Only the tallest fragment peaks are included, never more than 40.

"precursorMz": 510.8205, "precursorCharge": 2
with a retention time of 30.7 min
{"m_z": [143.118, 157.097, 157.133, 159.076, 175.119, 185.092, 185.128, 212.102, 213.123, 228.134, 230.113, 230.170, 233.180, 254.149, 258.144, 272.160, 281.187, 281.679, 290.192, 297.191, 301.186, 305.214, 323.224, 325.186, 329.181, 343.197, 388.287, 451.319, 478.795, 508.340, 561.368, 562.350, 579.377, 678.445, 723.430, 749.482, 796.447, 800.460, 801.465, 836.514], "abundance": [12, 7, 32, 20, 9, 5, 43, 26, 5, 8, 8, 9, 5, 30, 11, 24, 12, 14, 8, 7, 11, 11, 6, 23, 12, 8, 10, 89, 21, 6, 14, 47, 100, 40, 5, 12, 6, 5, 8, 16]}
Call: IASAVQK[TMTpro]
Confidence: 98%
Modified residues: a TMTpro tag on K7 | Molecular formula: C39[13C]7H82N10[15N]2O13 | Calculated mass: 1019.6300 Da | Mass error: -3.5 ppm | Bond coverage: 5 of 6 | Stretches of unproven order: I1-A2
Marked peaks:
a2	157.133
int. AS	159.076
b2	185.128
int. ASA-H2O	212.102
int. VQ	228.134
int. ASA	230.113
b3-H2O	254.149
int. SAV	258.144
b3	272.160
tag ion	305.214
b4-H2O	325.186
int. ASAV	329.181
b4	343.197
y1	451.319
y2-H2O	561.368
y2-NH3	562.350
y2	579.377
y3	678.445
y4	749.482
y5	836.514

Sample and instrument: This one is from Homo sapiens. Cleaved with trypsin. Instrument and fragmentation method: Orbitrap Exploris 480, HCD.